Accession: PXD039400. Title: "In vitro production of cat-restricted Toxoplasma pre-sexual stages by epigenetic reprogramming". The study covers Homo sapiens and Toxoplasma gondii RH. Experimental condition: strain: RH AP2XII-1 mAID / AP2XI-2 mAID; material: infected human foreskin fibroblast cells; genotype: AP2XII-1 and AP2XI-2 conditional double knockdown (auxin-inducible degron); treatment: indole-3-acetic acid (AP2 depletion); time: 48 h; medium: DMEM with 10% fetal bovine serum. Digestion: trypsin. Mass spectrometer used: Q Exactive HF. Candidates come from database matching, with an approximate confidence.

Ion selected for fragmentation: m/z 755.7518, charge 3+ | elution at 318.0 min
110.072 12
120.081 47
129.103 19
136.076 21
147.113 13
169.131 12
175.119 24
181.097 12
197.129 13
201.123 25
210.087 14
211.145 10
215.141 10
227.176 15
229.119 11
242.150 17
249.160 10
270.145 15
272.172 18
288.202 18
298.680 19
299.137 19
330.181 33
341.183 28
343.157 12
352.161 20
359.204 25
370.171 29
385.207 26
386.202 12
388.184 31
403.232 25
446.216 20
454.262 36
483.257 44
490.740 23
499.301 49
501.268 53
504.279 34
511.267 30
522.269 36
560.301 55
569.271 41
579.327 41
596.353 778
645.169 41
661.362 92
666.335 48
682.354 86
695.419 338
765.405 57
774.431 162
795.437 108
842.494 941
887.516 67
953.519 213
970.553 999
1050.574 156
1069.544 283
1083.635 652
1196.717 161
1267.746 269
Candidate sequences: {"GSTAALGGNPTAALLQFVPGLGPR": "99%"}
Modifications: none | Theoretical neutral mass: 2264.2277 Da | Error: +2.6 ppm | Matched intensity: 74% | Cleavages seen: 12 of 23 | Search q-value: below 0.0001 | Protein match: Transcription elongation factor SPT6 (BN1205_092990, B6K9Y2) | Organism: Toxoplasma gondii | Observed mass: 2264.234 Da | Stretches of unproven order: G1-A5, G7-A12, G20-G22
Marked peaks:
y1	175.119
y2	272.172
y5	499.301
y6	596.353
y6++	298.680
y7	695.419
y8	842.494
y9	970.553
y10	1083.635
y11	1196.717
y12	1267.746
b5	388.184
b6	501.268
y6-NH3	579.327
y9-NH3	953.519
b4-H2O	299.137
b5-H2O	370.171
b6-H2O	483.257
internal-VP	197.129
internal-LL	227.176
internal-LQ	242.150
internal-PTA	270.145
internal-PTAA	341.183
F immonium	120.081